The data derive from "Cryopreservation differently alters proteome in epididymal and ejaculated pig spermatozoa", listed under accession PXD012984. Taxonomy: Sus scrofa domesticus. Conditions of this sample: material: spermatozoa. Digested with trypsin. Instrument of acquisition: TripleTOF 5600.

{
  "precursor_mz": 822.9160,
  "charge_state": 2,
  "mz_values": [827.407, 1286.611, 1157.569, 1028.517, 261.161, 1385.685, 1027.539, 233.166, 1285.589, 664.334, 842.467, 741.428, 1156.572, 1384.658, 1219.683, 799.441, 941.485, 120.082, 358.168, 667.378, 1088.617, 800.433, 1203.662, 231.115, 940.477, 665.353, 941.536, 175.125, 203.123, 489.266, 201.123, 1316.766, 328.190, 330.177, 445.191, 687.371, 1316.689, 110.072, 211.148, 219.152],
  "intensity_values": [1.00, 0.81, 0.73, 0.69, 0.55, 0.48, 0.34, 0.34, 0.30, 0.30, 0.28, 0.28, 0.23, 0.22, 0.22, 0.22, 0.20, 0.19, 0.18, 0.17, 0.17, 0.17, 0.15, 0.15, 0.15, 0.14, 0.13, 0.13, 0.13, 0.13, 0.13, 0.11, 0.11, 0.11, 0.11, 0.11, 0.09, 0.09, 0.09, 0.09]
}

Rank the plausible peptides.
1. LFVEESIYNEFVR: 99%

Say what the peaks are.
mz,ion
120.082,Imm-F
233.166,a_2
261.161,b_2
445.191,internal VEES
489.266,b_4
664.334,y_5
800.433,b_7-H2O
827.407,y_6
940.477,y_7
1027.539,y_8
1156.572,y_9
1285.589,y_10
1384.658,y_11

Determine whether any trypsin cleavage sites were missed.
Zero missed sites.